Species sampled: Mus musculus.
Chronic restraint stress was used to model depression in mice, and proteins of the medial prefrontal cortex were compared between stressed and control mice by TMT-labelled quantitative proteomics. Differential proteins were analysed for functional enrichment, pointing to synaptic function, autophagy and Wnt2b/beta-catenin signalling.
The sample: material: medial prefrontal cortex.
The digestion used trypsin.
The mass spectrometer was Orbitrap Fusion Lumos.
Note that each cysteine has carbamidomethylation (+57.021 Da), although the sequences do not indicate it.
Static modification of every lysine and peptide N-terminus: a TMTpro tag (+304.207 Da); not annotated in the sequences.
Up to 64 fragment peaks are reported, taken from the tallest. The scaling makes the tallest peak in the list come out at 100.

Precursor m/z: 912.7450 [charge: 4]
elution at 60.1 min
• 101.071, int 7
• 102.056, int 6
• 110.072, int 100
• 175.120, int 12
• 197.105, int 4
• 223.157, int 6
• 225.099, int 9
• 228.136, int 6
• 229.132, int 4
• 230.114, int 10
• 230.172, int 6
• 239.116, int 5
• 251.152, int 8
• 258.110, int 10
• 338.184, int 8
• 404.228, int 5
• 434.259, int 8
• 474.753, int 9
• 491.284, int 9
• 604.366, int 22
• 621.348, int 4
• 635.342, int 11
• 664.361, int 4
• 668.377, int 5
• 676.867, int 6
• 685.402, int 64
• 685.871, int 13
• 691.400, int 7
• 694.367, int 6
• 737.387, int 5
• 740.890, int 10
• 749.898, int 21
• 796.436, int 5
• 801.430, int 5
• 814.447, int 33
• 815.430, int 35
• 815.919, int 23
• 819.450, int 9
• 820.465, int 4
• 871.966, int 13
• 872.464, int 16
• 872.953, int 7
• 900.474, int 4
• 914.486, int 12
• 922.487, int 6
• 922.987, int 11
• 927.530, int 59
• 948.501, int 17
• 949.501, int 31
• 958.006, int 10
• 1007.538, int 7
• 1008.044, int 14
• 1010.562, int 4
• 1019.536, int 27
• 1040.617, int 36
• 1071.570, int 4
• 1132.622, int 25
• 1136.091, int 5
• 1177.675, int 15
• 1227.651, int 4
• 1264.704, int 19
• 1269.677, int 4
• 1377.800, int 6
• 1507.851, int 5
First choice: EGISQEALHTQMLTAVQEISHLIEPLASAAR
Posterior probability: 99%
Formula: C152[13C]7H264N42[15N]2O51S; Calculated monoisotopic mass: 3646.9313 Da; Precursor mass error: +5.4 ppm; Intensity explained: 81%; Cleavages seen: 25 of 30; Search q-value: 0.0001; Protein: Talin-1 (Tln1, P26039); Protein positions: 1691-1721; Order not shown by the fragments: M12-L13, P25-A27, S28-A30
Fragment annotation: 101.071 imm(Q); 102.056 imm(E); 110.072 imm(H); 175.120 y1; 197.105 int SH-CO; 223.157 int LH-CO; 225.099 int SH; 228.136 int VQ; 229.132 y2-NH3; 230.114 int TQ; 239.116 int HT; 251.152 int LH; 258.110 int QE; 338.184 int ISH; 404.228 y4; 434.259 b1; 491.284 b2; 604.366 b3; 635.342 b9(2+); 668.377 y7-NH3; 676.867 b10-H2O(2+); 685.402 y7; 685.871 b10(2+); 691.400 b4; 740.890 b11-H2O(2+); 749.898 b11(2+); 796.436 y8-H2O; 814.447 y8; 819.450 b5; 871.966 b13(2+); 872.464 b13(2+) M+1; 922.487 b14(2+); 922.987 b14(2+) M+1; 927.530 y9; 948.501 b6; 958.006 b15(2+); 1007.538 b16(2+); 1008.044 b16(2+) M+1; 1019.536 b7; 1040.617 y10; 1071.570 b17(2+); 1132.622 b8; 1136.091 b18(2+); 1177.675 y11; 1264.704 y12; 1269.677 b9; 1377.800 y13